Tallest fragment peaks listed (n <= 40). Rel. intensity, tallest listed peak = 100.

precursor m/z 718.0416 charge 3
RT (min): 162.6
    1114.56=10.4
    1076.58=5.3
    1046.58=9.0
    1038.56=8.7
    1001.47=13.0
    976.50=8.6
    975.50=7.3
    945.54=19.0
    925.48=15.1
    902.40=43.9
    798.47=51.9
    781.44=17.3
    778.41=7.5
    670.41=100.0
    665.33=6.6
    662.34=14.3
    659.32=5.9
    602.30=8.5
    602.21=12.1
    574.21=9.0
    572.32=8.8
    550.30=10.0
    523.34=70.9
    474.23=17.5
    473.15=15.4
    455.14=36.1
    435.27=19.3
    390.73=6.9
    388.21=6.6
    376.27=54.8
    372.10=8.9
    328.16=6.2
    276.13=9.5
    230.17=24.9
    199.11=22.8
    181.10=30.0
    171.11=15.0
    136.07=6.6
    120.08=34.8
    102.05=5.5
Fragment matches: 902.40 [b6], 120.08 [imm. F], 230.17 [intact tag], 435.27 [y3], 925.48 [y7], 1001.47 [b7], 1114.56 [b8], 550.30 [y4], 1038.56 [y8], 602.30 [b3], 778.41 [y6], 665.33 [y5], 659.32 [b4], 102.05 [imm. E]
Candidate: [TMT6plex]-DQEGQDVLLFIDN[Deamidated]IFR, almost certain, 98%
Modified residues: a TMT 6/10/11-plex tag on the N-terminus and deamidation on N13
Molecular formula: C94[13C]4H151N22[15N]O31
Matched intensity: 27%
Backbone bonds with an ion: 10 of 15
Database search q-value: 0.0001
Order not fixed by the main ion series: D1-E3, Q5-D6, I14-R16

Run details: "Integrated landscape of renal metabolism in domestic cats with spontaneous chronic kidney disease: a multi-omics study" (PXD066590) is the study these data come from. The origin of the sample is Felis catus. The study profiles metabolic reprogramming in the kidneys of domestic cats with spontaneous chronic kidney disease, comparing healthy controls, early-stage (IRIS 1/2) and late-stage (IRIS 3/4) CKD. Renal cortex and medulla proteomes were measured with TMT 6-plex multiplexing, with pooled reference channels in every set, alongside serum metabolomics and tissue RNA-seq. The sample: material: kidney cortex. Protein cleavage by trypsin. Run on Orbitrap Fusion Lumos.